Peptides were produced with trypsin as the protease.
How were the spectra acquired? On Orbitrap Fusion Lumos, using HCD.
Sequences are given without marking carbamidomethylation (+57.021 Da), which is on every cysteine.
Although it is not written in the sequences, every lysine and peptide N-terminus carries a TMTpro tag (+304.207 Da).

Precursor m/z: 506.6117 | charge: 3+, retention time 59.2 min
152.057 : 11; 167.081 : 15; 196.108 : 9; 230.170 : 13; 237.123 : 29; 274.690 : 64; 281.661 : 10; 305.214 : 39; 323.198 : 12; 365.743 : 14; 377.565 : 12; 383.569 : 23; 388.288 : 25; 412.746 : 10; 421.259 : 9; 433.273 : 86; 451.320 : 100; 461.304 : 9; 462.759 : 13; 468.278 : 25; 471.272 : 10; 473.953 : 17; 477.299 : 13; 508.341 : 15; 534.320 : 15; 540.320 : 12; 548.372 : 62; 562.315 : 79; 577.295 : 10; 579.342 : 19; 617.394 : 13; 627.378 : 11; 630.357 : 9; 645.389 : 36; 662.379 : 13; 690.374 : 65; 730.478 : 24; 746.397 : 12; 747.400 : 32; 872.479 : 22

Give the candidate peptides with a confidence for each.
QEQLS[Phospho]PK 99%

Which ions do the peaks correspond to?
274.690 -> y2^2+, 305.214 -> cleaved tag, 365.743 -> y4-H3PO4^2+, 433.273 -> b1, 451.320 -> y1, 473.953 -> p-H3PO4^3+, 534.320 -> a2, 548.372 -> y2, 562.315 -> b2, 617.394 -> y3-H3PO4, 662.379 -> a3, 690.374 -> b3, 730.478 -> y4-H3PO4, 872.479 -> b5-H3PO4

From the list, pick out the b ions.
b1, b2 and b3.

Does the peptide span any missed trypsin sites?
Zero.